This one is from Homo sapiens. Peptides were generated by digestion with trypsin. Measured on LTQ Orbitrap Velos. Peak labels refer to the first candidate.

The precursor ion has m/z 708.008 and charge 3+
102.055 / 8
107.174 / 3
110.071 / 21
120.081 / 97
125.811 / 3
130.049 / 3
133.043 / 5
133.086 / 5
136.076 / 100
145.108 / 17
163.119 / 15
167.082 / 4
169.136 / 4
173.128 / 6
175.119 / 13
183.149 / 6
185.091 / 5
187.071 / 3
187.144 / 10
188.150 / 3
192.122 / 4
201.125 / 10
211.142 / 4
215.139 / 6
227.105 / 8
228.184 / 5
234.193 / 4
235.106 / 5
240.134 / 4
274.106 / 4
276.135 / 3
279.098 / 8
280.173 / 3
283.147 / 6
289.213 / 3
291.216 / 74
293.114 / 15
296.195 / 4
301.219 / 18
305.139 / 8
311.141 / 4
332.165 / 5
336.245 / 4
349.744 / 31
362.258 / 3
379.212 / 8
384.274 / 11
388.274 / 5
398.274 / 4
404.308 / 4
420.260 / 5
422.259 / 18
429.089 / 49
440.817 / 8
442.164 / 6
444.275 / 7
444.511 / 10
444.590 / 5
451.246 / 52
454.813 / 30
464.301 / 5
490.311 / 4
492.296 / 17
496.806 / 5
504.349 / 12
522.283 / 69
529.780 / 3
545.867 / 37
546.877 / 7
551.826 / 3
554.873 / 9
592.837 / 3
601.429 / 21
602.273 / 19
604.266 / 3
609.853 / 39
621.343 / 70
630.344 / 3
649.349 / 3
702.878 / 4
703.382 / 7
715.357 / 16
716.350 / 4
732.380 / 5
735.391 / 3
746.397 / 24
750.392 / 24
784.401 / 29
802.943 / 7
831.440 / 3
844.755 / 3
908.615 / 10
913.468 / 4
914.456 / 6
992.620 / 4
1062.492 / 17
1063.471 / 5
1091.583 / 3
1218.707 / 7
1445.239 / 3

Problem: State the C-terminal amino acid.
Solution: That is lysine (K).

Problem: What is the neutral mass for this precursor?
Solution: 2121.002 Da [(m/z − 1.00728) × 3].

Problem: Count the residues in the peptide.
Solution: A total of 14 residues.

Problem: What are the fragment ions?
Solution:
291.216: y1
451.246: y2
522.283: y3
750.392: y5
913.468: y6
379.212: b2
492.296: b3
621.343: b4
784.401: b5
1062.492: b7
732.380: y5-H2O
464.301: a3
279.098: YD internal
283.147: FY-CO internal
293.114: EY internal
311.141: FY internal
442.164: YYD internal
102.055: imm(E)
120.081: imm(F)
133.043: imm(C(cam))
136.076: imm(Y)

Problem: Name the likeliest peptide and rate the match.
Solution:
1. (itraq4)-SFLEYYDFYEVAC(cam)K(itraq4) [0.99]

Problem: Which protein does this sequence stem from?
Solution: Ubiquitin-conjugating enzyme E2 Z (UBE2Z, Q9H832), residues 274 to 287.